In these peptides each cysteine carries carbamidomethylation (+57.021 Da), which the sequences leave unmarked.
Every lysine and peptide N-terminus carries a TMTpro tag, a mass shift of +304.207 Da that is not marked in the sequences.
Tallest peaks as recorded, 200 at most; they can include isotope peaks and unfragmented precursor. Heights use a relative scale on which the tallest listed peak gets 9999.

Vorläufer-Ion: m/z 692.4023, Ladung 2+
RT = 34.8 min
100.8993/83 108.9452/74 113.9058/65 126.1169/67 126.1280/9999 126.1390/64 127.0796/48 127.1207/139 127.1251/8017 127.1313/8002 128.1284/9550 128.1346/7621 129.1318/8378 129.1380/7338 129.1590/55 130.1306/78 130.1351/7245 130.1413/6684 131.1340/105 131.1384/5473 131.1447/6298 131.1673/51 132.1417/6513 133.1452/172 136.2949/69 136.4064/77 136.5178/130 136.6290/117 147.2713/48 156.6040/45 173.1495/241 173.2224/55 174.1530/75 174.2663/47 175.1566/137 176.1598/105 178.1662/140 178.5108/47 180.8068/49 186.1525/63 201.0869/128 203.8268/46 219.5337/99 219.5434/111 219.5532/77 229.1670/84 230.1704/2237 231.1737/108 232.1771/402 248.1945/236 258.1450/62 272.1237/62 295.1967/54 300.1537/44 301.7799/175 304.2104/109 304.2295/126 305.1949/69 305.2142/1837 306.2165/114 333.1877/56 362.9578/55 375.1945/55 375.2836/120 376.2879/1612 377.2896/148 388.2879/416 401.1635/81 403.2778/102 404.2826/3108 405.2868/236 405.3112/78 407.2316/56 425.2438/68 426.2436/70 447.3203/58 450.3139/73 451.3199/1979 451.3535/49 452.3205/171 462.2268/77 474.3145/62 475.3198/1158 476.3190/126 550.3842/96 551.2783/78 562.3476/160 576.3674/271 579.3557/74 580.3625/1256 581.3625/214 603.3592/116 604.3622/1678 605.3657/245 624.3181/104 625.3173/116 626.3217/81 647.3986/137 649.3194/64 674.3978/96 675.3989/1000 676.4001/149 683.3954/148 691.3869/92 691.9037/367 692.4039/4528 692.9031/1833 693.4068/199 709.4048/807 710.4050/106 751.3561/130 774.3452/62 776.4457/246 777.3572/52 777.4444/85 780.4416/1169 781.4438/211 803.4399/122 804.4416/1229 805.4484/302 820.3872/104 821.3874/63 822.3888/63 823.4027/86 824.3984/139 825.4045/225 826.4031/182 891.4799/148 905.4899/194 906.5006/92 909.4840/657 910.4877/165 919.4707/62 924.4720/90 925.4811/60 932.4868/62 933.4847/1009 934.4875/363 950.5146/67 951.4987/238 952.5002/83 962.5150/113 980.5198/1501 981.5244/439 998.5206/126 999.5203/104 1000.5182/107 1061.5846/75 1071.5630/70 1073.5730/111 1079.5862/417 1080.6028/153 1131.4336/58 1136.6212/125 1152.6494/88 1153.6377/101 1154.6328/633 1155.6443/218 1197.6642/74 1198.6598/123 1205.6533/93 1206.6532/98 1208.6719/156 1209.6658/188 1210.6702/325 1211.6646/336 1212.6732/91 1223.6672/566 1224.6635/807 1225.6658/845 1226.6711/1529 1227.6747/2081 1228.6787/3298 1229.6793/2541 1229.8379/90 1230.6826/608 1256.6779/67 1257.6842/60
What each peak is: reporter 126.1169; reporter 126.1280; reporter 127.1207; reporter 127.1251; reporter 127.1313; reporter 128.1284; reporter 128.1346; reporter 129.1318; reporter 129.1380; reporter 130.1306; reporter 130.1351; reporter 130.1413; reporter 131.1340; reporter 131.1384; reporter 131.1447; reporter 132.1417; reporter 133.1452; int AE 201.0869; int AEA 272.1237; tag ion 305.2142; tag ion 13C 306.2165; a1 376.2879; a1 13C 377.2896; int AEAE 401.1635; b1 404.2826; b1 13C 405.2868; a2 447.3203; y1 451.3199; y1 13C 452.3205; b2 475.3198; b2 13C 476.3190; y2-H2O 562.3476; a3 576.3674; y2 580.3625; y2 13C 581.3625; b3 604.3622; b3 13C 605.3657; b4 675.3989; b4 13C 676.4001; precursor-H2O(2+) 683.3954; precursor(2+) 692.4039; precursor(2+) 13C 692.9031; precursor(2+) 13C2 693.4068; y3 709.4048; y3 13C 710.4050; a5 776.4457; a5 13C 777.4444; y4 780.4416; y4 13C 781.4438; b5 804.4416; b5 13C 805.4484; y5-H2O 891.4799; a6 905.4899; a6 13C 906.5006; y5 909.4840; y5 13C 910.4877; b6 933.4847; b6 13C 934.4875; y6-H2O 962.5150; y6 980.5198; y6 13C 981.5244
Possible sequences:
1) VAEAEEK: 99%
Theoretical neutral mass: 1382.7902 Da | Precursor error: -0.1 ppm | Share of listed intensity explained: 82% | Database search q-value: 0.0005 | Protein match: 20 kDa chaperonin, chloroplastic (CPN20, O65282) | Neutral mass: 1382.790 Da

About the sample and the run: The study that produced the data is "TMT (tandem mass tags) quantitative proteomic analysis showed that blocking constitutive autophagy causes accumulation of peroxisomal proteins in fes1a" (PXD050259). Taxon: Arabidopsis thaliana. Sample details: material: seedlings; medium: MS solid medium. The peptides result from digestion with trypsin. Instrument = Q Exactive HF; fragmentation = HCD.